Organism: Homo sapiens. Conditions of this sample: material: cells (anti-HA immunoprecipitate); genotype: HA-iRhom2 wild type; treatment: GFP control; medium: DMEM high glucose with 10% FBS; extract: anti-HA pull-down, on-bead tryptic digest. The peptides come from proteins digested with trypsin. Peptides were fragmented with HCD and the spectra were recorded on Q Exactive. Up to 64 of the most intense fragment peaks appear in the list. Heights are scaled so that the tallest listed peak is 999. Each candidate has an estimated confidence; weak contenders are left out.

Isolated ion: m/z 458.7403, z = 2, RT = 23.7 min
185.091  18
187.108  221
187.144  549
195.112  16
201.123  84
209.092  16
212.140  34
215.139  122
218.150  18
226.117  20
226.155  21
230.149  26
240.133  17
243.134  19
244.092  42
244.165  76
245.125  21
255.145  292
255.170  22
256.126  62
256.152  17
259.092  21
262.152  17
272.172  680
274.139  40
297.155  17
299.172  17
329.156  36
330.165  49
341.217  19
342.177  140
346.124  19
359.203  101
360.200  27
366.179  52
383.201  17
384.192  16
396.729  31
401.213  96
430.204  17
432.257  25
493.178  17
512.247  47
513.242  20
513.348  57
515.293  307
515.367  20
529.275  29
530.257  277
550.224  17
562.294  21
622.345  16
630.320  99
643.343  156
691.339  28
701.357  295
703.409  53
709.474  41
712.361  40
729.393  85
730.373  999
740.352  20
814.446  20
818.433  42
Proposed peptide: SVSLQ(+0.98)EPR
Match confidence: 0.99
Molecular formula: C38H65N11O15
Calculated monoisotopic mass: 915.4662 Da
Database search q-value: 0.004
Protein's organism: Homo sapiens
Observed mass: 915.466 Da
Order not fixed by the main ion series: S1-V2, P7-R8
Ions assigned: y6 = 730.373 | y2 = 272.172 | y2-NH3 = 255.145 | y4 = 530.257 | b2 = 187.108 | y5 = 643.343 | int(LQ(+0.98)-CO) = 215.139 | y3 = 401.213 | int(SL) = 201.123 | b3-H2O = 256.126 | int(SLQ(+0.98)) = 330.165 | y4-H2O = 512.247 | b3 = 274.139 | y6-H2O = 712.361 | int(Q(+0.98)E) = 259.092 | int(LQ(+0.98)) = 243.134 | y3-H2O = 383.201 | y3-NH3 = 384.192